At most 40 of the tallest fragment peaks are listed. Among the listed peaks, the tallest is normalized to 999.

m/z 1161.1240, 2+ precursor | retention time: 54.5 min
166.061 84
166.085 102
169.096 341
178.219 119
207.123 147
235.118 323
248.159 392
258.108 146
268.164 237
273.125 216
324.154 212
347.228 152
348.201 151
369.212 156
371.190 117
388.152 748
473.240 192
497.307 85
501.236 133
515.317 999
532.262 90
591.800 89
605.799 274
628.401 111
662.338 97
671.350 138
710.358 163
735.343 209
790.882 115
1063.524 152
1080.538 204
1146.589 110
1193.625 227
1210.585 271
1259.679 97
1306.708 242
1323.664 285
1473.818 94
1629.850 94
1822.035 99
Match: (ac)-VMDIPHITNFIQELLPAVTK, 80%
Matched peaks: 515.32 y5; 388.15 b3; 248.16 y2; 169.10 PA internal; 235.12 PH internal; 1323.66 b11; 605.80 b10++; 1210.59 b10; 268.16 PAV internal; 273.13 b2; 735.34 b6; 473.24 a4; 710.36 PHITNF internal; 369.21 PAVT internal; 347.23 y3; 1063.52 b9; 348.20 IPH internal; 207.12 PH-CO internal; 258.11 QE internal; 501.24 b4; 371.19 IQE internal; 790.88 b13++; 628.40 y6; 662.34 b11++; 1473.82 y13; 497.31 y5-H2O

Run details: The origin of the sample is Flavobacterium johnsoniae UW101. The protein sample was treated with trypsin for digestion. Spectrometer: Orbitrap Fusion Lumos.